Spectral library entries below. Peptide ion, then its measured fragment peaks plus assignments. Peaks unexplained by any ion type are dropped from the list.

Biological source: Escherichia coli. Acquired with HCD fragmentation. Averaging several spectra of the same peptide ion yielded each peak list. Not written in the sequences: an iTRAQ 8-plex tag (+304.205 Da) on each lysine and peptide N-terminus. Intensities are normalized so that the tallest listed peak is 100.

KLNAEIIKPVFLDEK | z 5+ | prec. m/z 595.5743
102.056	31	imm E
305.211	37	intact tag
369.259	28	b1++
425.801	16	b2++
451.318	75	y1
482.823	27	b3++
518.343	20	b4++
580.362	24	y2
582.864	99	b5++
608.402	100	b8+++
639.407	53	b6++
673.776	22	b10+++
695.386	39	y3
Probability correct: 99%

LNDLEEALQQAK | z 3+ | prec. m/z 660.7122
101.072	43	imm Q
102.056	81	imm E
241.082	13	EE-H2O internal
242.150	20	LQ internal
259.093	53	EE internal
305.210	24	intact tag
418.295	46	b1
451.316	91	y1
522.354	90	y2
532.339	19	b2
632.403	12	y3-H2O
633.387	30	y3-NH3
647.366	100	b3
650.413	37	y3
760.451	69	b4
778.471	21	y4
889.494	69	b5
1018.536	68	b6
1089.573	83	b7
1202.655	17	b8
Probability correct: 99%

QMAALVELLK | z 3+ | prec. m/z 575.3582
102.056	25	imm E
104.054	19	imm M
213.161	36	LV internal
229.120	18	VE internal
305.213	25	intact tag
433.271	40	b1
451.319	100	y1
564.313	28	b2
564.404	51	y2
635.354	36	b3
677.491	13	y3
706.389	94	b4
819.475	56	b5
918.534	14	b6
1047.592	22	b7
Probability correct: 99%